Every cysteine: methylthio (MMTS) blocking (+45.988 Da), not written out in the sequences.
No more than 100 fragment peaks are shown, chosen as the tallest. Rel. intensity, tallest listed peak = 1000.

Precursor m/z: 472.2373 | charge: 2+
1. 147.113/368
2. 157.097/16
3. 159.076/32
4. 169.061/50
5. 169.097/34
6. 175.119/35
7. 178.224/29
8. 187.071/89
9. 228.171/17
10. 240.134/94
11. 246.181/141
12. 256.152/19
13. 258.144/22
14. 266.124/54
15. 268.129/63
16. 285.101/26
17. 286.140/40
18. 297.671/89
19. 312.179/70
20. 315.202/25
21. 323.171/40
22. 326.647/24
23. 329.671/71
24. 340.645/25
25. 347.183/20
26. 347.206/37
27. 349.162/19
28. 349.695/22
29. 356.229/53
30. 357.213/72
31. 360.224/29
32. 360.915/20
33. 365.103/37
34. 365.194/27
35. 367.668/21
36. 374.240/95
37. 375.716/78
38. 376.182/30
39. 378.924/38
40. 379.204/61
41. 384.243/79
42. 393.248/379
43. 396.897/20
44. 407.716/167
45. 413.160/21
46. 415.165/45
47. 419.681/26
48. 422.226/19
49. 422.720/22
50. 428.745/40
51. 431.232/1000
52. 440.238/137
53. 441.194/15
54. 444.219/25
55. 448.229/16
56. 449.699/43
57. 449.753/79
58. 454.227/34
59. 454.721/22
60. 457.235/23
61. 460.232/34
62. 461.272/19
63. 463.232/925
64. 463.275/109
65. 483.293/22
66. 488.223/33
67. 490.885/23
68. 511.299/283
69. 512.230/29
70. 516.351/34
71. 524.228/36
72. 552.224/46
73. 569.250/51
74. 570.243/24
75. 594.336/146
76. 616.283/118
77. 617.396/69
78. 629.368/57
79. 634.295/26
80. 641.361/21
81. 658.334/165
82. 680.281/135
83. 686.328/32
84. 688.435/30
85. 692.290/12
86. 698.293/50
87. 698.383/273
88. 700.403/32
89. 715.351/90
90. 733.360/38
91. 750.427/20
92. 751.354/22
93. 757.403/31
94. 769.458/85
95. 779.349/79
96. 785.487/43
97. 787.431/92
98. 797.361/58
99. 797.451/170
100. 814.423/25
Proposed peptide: EGVM(ox)HQVK - 0.99
Calculated mass: 942.4593 Da | Cleavages seen: 7 of 7 | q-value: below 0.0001 | Species: Mus musculus | Order not shown by the fragments: none
Marked peaks:
m/z 463.232: p-H2O(2+)
m/z 147.113: y1
m/z 511.299: y4
m/z 407.716: y7(2+)
m/z 658.334: y5
m/z 594.336: y5-CH4SO
m/z 246.181: y2
m/z 440.238: p-CH4SO(2+)
m/z 680.281: b6-H2O
m/z 374.240: y3
m/z 297.671: y5-CH4SO(2+)
m/z 187.071: b2
m/z 779.349: b7-H2O
m/z 375.716: y7-CH4SO(2+)
m/z 357.213: y3-NH3
m/z 329.671: y5(2+)
m/z 268.129: b3-H2O
m/z 379.204: y6(2+)
m/z 797.361: b7
m/z 266.124: internal-HQ
m/z 356.229: y3-H2O
m/z 169.061: b2-H2O
m/z 698.293: b6
m/z 552.224: b5-H2O
m/z 415.165: b4-H2O
m/z 286.140: b3
m/z 733.360: b7-CH4SO
m/z 347.206: y6-CH4SO(2+)
m/z 159.076: a2
m/z 757.403: y6
m/z 512.230: internal-VM(ox)HQ
m/z 365.194: internal-HQV
m/z 285.101: internal-M(ox)H
m/z 634.295: b6-CH4SO
m/z 814.423: y7
m/z 340.645: b6-H2O(2+)
m/z 258.144: a3
m/z 413.160: internal-M(ox)HQ
m/z 750.427: y7-CH4SO
m/z 256.152: y4(2+)
m/z 228.171: y2-H2O
m/z 157.097: internal-GV
m/z 441.194: internal-GVM(ox)H

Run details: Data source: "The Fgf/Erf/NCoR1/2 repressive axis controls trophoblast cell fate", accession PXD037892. The biological material was derived from Mus musculus. Sample conditions: strain: TSGFP trophoblast stem cell line; material: trophoblast stem cells; genotype: Tbl1x-3xFlag overexpression; treatment: PD0325901; dose: 3 µM; extract: anti-FLAG co-immunoprecipitation of nuclear extract, on-bead digest; method: Orbitrap Fusion Lumos. Protein digestion was performed with trypsin. How were the ions fragmented? By HCD.